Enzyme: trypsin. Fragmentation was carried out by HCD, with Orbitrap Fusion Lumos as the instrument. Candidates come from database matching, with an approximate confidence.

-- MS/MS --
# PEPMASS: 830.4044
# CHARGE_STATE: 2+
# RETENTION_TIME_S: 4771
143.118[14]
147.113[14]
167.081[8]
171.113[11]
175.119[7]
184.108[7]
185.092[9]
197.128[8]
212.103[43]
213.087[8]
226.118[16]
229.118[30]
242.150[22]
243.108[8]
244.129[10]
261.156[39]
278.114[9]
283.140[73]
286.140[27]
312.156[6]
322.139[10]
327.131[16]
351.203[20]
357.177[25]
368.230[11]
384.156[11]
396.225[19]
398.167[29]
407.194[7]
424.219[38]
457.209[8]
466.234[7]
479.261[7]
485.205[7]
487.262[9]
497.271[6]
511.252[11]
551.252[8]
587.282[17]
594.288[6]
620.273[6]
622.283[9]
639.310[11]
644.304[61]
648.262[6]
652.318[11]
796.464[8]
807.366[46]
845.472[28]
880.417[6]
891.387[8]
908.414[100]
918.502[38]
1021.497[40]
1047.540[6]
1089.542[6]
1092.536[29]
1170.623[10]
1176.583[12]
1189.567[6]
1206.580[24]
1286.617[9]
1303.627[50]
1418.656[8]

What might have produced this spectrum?
1) AGIDPNAITYGYYNK - 0.99

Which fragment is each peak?
internal-GI-CO (143.118); y1 (147.113); internal-GI (171.113); internal-PN-CO (184.108); internal-DP-CO (185.092); internal-PN (212.103); internal-DP (213.087); internal-ID (229.118); b3 (242.150); y2-NH3 (244.129); y2 (261.156); internal-YN (278.114); internal-PNA (283.140); internal-GID (286.140); internal-TYG (322.139); internal-DPN (327.131); b4 (357.177); internal-YGY (384.156); internal-PNAI (396.225); internal-DPNA (398.167); y3-NH3 (407.194); y3 (424.219); internal-TYGY (485.205); internal-PNAIT (497.271); y8++ (511.252); y4 (587.282); b7-NH3 (622.283); b7 (639.310); y5 (644.304); y11++ (652.318); y6 (807.366); y7-NH3 (891.387); y7 (908.414); y8 (1021.497); y9 (1092.536); y10 (1206.580); y11 (1303.627); y12 (1418.656)

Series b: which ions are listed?
b3, b4 and b7.

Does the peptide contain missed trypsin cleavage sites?
No site was missed.